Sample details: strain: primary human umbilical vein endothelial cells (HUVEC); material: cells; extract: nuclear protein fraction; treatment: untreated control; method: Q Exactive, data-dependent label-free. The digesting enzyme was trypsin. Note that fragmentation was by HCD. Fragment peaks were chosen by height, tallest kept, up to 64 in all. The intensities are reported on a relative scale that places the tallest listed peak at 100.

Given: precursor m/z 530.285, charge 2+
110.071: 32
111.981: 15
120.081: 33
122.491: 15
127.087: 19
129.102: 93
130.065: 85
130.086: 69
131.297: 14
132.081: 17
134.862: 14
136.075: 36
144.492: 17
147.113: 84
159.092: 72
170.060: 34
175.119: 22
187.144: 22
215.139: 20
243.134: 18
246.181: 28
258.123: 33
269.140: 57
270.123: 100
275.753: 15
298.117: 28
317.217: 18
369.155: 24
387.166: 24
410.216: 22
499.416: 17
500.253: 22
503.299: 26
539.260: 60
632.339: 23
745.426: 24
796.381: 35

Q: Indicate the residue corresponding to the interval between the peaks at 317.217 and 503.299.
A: Difference 186.082, in line with tryptophan (W) (residue mass 186.079).

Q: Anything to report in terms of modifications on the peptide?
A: No.

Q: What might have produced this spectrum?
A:
1) QWLEWAVK (near certain, 99%)

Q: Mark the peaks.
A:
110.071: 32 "?"
111.981: 15 "?"
120.081: 33 "?"
122.491: 15 "?"
127.087: 19 "?"
129.102: 93 "y1-18"
130.065: 85 "?"
130.086: 69 "y1-17"
131.297: 14 "?"
132.081: 17 "?"
134.862: 14 "?"
136.075: 36 "?"
144.492: 17 "?"
147.113: 84 "y1"
159.092: 72 "Imm-W"
170.060: 34 "?"
175.119: 22 "?"
187.144: 22 "?"
215.139: 20 "?"
243.134: 18 "?"
246.181: 28 "y2"
258.123: 33 "?"
269.140: 57 "?"
270.123: 100 "?"
275.753: 15 "?"
298.117: 28 "b2-17"
317.217: 18 "y3"
369.155: 24 "int EWA-18"
387.166: 24 "int EWA"
410.216: 22 "b3-18"
499.416: 17 "?"
500.253: 22 "int LEWA"
503.299: 26 "y4"
539.260: 60 "b4-18"
632.339: 23 "y5"
745.426: 24 "y6"
796.381: 35 "b6-18"